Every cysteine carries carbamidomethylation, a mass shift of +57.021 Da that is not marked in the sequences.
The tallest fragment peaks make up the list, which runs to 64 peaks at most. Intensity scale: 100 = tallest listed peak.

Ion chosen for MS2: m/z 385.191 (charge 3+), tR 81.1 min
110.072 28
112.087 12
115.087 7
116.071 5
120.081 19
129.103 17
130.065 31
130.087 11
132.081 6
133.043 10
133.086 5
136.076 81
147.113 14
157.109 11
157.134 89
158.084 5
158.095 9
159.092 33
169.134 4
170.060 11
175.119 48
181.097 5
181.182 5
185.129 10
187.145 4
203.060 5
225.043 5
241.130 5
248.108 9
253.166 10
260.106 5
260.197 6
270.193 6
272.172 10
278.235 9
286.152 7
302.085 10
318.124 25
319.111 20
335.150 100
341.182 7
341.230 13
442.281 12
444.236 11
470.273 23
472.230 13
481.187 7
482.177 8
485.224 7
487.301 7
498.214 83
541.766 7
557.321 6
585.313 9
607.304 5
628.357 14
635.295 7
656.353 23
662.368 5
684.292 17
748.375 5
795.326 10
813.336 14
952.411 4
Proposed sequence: AIREWYCR (0.99)
Modified residues: only the fixed ones; Intensity explained: 68%; Backbone bonds with an ion: 7 of 7; From protein: CXXC-type zinc finger protein 1 (CXXC1, Q9P0U4); Residues: 64-71; Stretches of unproven order: none
Fragment assignments: 175.12 [y1], 335.15 [y2], 498.21 [y3], 684.29 [y4], 813.34 [y5], 485.22 [y6(2+)], 541.77 [y7(2+)], 185.13 [b2], 341.23 [b3], 470.27 [b4], 656.35 [b5], 157.11 [y1-H2O], 158.10 [y1-NH3], 318.12 [y2-NH3], 481.19 [y3-NH3], 795.33 [y5-H2O], 952.41 [y6-NH3], 157.13 [a2], 442.28 [a4], 628.36 [a5], 270.19 [internal IR], 286.15 [internal RE], 472.23 [internal REW], 585.31 [internal IREW], 635.30 [internal REWY], 112.09 [immonium R-NH3], 133.04 [immonium C(cam)], 136.08 [immonium Y], 159.09 [immonium W]

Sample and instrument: Sampled organism(s): Homo sapiens. Recorded for this sample: strain: HEK293T; material: cells; method: Q Exactive, data-dependent MS/MS. Digestion of the proteins employed trypsin. The experiment used HCD for fragmentation.